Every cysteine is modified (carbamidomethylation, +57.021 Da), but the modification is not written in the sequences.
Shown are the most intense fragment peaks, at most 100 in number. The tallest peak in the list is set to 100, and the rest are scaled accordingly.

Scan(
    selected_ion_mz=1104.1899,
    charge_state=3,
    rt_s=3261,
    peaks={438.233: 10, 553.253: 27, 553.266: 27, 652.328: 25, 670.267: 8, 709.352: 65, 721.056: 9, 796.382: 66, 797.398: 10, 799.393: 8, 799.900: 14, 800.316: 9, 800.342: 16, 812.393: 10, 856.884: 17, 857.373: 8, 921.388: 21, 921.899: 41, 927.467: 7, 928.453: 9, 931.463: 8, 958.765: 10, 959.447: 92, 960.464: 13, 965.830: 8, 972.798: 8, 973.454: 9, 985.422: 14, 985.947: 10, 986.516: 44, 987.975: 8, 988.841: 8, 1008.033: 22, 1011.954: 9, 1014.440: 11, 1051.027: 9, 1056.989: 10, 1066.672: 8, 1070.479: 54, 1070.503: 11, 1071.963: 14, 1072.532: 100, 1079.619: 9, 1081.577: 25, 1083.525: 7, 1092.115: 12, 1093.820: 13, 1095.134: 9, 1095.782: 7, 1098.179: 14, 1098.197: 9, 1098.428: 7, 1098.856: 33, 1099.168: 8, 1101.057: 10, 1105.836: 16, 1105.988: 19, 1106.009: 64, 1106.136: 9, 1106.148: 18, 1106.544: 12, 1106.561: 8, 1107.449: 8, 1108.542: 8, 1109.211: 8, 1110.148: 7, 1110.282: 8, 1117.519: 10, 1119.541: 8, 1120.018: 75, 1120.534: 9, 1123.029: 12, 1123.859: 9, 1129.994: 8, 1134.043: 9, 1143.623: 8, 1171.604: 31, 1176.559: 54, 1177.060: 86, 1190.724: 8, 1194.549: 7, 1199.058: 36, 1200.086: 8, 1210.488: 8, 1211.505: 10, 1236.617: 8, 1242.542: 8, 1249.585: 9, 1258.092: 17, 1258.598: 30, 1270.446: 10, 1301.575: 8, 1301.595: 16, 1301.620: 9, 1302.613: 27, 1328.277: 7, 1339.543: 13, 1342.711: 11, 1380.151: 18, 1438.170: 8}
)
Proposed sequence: CTIEEREEYEPYIEQGLVIYSGVDYQK (prob. 0.99)
Modified residues: only the fixed ones
Calculated monoisotopic mass: 3309.5387 Da
Precursor error: +2.8 ppm
Explained intensity: 51%
Bond coverage: 14 of 26
Species: Candidatus Lokiarchaeum
Neutral mass: 3309.548 Da
Order not shown by the fragments: C1-Y9, P11-Y12, G16-L17, Y25-K27
Peak annotations:
438.233: y3
553.266: y4
652.328: y5
709.352: y6
796.382: y7
959.447: y8
1072.532: y9
1171.604: y10
799.900: y14++
986.516: y17++
1051.027: y18++
1210.488: b9
1339.543: b10
670.267: b10++
800.342: b12++
856.884: b13++
921.388: b14++
985.422: b15++
1070.479: b17++
1120.018: b18++
1176.559: b19++
1258.092: b20++
1301.595: b21++
1249.585: b20-NH3++
1098.179: p-H2O+++
1177.060: b19++ isotope
1258.598: b20++ isotope

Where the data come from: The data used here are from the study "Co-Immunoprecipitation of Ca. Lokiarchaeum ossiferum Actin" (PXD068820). organism=Candidatus Lokiarchaeum ossiferum. Sample conditions: material: formaldehyde-crosslinked cell lysate; treatment: IgG beads (control); extract: immunoprecipitation, on-bead digest. Proteins were subjected to digestion with trypsin. Instrument: timsTOF HT.